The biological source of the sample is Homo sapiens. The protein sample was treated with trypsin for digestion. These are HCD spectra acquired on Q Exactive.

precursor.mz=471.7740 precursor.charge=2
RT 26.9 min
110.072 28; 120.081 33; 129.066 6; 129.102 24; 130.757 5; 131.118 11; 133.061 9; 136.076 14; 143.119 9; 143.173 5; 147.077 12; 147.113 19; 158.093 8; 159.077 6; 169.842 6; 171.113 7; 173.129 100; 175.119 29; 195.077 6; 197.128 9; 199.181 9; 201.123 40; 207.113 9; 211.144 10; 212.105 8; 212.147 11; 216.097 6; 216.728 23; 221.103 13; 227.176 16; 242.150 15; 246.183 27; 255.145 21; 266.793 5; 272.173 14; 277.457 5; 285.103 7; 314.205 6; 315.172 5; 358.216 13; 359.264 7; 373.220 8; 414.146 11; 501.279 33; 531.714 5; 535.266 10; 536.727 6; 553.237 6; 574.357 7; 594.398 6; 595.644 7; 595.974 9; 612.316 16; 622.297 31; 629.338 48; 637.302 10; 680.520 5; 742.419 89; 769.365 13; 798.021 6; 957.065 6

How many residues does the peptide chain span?
Peptide length = 8 residues.

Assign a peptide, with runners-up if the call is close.
* SILQQTPR (99%)

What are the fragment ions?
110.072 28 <?>; 120.081 33 <?>; 129.066 6 <?>; 129.102 24 <?>; 130.757 5 <?>; 131.118 11 <?>; 133.061 9 <?>; 136.076 14 <?>; 143.119 9 <?>; 143.173 5 <?>; 147.077 12 <?>; 147.113 19 <?>; 158.093 8 <y1-NH3>; 159.077 6 <?>; 169.842 6 <?>; 171.113 7 <?>; 173.129 100 <a2>; 175.119 29 <y1>; 195.077 6 <?>; 197.128 9 <?>; 199.181 9 <int IL-CO>; 201.123 40 <b2>; 207.113 9 <?>; 211.144 10 <?>; 212.105 8 <?>; 212.147 11 <?>; 216.097 6 <?>; 216.728 23 <?>; 221.103 13 <?>; 227.176 16 <int IL>; 242.150 15 <int LQ>; 246.183 27 <?>; 255.145 21 <y2-NH3>; 266.793 5 <?>; 272.173 14 <y2>; 277.457 5 <?>; 285.103 7 <?>; 314.205 6 <b3>; 315.172 5 <y5^2+>; 358.216 13 <?>; 359.264 7 <?>; 373.220 8 <y3>; 414.146 11 <?>; 501.279 33 <y4>; 531.714 5 <?>; 535.266 10 <?>; 536.727 6 <?>; 553.237 6 <?>; 574.357 7 <?>; 594.398 6 <?>; 595.644 7 <?>; 595.974 9 <?>; 612.316 16 <y5-NH3>; 622.297 31 <?>; 629.338 48 <y5>; 637.302 10 <?>; 680.520 5 <?>; 742.419 89 <y6>; 769.365 13 <?>; 798.021 6 <?>; 957.065 6 <?>